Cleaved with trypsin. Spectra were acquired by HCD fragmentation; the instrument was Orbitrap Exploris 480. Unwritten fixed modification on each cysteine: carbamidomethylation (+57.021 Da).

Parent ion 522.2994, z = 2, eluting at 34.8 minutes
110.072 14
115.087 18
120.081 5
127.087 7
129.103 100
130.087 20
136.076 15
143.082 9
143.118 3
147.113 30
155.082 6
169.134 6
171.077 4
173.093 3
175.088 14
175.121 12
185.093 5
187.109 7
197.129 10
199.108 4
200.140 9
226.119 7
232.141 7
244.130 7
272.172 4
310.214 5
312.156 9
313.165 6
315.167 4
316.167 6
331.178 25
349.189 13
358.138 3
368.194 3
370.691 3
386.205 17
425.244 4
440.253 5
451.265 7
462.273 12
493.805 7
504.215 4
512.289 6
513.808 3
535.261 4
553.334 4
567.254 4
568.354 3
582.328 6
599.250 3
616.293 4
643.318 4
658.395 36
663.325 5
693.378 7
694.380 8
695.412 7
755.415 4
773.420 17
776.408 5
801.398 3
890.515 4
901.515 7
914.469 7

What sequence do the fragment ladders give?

The neutral mass calculated from the precursor m/z 522.2994 and charge 2+ is 1042.584 Da.

Start at 19.018 (water plus a proton) and follow the y series from the C-terminus:
y1 147.113: +128.095 = K
y ion 349.189: +202.076 = possibly A + M, or D + S, or T + T (order not shown)
y ion 462.273: +113.084 = L/I
y ion 658.395: +196.122 = possibly P + V (order not shown)
y ion 773.420: +115.025 = D
y ion 901.515: +128.095 = K
MH+ - last y ion: 142.08 = a mass that would fit A + A

b ions read from the N-terminal end; the starting point is a proton (1.007):
b2 143.082: +142.075 = a mass that would fit A + A
b4 386.205: +243.123 = possibly D + K, or R + S (order not shown)
b6 582.328: +196.123 = possibly P + V (order not shown)
b7 695.412: +113.084 = L/I
Delta mass, final b ion to full peptide (MH+ minus water): 330.17 = an open gap

From these steps alone: [gap 142.075]KD[gap 196.123]L[gap 202.076]K. L = Leu or Ile.

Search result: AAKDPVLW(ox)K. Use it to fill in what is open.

AA accounts for the 142.075 gap (calc. 142.074).
PV accounts for the 196.123 gap (calc. 196.121).
W(ox) accounts for the 202.076 gap (calc. 202.074).
Total: 1042.581 Da calculated, 1042.584 Da from the precursor.

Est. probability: 90%
Peak labels:
y1 +K: 147.11
y2 +W(ox): 349.19
y3 +L: 462.27
y5 +PV: 658.40
y6 +D: 773.42
y7 +K: 901.52
y7²⁺: 451.27
b2 +AA: 143.08
b4 +KD: 386.21
b6 +PV: 582.33
b7 +L: 695.41
y1-H2O: 129.10
y1-NH3: 130.09
y2-H2O: 331.18
y6-H2O: 755.42
b4-H2O: 368.19
b4-NH3²⁺: 185.09
a2: 115.09
PVL internal: 310.21
DPV internal: 312.16
AKD internal: 315.17
DPVL internal: 425.24
KDPV internal: 440.25
PVLW(ox) internal: 512.29